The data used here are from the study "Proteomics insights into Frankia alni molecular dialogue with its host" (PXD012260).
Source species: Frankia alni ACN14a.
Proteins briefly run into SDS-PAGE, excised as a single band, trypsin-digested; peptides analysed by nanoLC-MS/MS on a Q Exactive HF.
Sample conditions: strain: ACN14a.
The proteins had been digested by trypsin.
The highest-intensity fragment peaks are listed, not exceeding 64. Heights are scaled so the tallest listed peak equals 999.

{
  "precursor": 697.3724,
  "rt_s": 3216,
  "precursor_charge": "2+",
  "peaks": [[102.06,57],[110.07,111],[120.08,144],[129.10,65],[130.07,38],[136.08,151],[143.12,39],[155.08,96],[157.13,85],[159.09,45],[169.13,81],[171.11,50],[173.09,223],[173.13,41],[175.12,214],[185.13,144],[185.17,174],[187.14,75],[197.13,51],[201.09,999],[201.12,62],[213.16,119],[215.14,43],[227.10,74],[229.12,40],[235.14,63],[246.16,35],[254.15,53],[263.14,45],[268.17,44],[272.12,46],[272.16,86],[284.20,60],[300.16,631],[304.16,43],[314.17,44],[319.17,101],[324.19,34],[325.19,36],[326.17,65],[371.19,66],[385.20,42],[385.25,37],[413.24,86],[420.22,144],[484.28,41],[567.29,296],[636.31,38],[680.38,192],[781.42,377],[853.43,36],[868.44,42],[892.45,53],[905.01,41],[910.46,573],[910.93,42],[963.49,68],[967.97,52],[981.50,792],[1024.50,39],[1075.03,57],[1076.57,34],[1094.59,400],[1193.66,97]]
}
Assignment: AEVLAETLFTGSR (prob. 99%)
Intensity explained: 79%; Bonds covered: 10 of 12; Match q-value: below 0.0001; Source protein: Uncharacterized protein (FRAAL6041, Q0RD09); Organism: Frankia alni
Fragment ions: 201.09: b2; 981.50: y9; 300.16: b3; 910.46: y8; 1094.59: y10; 781.42: y7; 567.29: y5; 173.09: a2; 175.12: y1; 680.38: y6; 185.17: internal VL-CO; 120.08: imm. F; 185.13: internal LA; 420.22: y4; 213.16: internal VL; 319.17: y3; 1193.66: y11; 272.16: a3; 413.24: b4; 157.13: internal LA-CO; 187.14: internal TL-CO; 963.49: y9-H2O; 201.12: internal EV-CO; 284.20: internal VLA; 102.06: imm. E; 892.45: y8-H2O; 197.13: internal TL-H2O; 314.17: internal LAE; 215.14: internal TL; 484.28: b5; 229.12: internal EV; 385.25: a4; 1076.57: y10-H2O